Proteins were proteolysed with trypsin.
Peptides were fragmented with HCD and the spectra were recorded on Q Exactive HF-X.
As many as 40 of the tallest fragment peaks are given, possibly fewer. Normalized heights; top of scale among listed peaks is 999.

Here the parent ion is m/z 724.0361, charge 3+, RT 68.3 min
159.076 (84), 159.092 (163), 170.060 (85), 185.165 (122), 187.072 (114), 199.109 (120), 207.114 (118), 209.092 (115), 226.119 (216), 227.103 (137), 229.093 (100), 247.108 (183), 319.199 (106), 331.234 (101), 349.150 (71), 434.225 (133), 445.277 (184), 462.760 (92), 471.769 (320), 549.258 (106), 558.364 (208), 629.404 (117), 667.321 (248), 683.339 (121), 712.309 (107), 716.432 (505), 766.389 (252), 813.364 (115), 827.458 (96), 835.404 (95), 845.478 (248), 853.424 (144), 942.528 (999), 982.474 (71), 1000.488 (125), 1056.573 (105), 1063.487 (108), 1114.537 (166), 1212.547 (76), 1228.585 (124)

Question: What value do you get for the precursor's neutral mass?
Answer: 2169.086 Da [(m/z − 1.00728) × 3].

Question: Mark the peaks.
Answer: 331.234 y3; 445.277 y4; 558.364 y5; 629.404 y6; 716.432 y7; 845.478 y8; 942.528 y9; 471.769 y9²⁺; 1056.573 y10; 667.321 b6; 766.389 b7; 853.424 b8; 1000.488 b9; 1114.537 b10; 1228.585 b11; 827.458 y8-H2O; 462.760 y9-H2O²⁺; 226.119 b2-NH3; 835.404 b8-H2O; 982.474 b9-H2O; 549.258 b10-NH3²⁺; 159.076 internal SA; 199.109 internal PE-CO; 209.092 internal PE-H2O; 227.103 internal PE; 229.093 internal NN; 349.150 internal SFN

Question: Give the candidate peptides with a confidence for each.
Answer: NKGYGFVSFNNPESALNAIK (confident)

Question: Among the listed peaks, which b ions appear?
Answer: b6, b7, b8, b9, b10 and b11.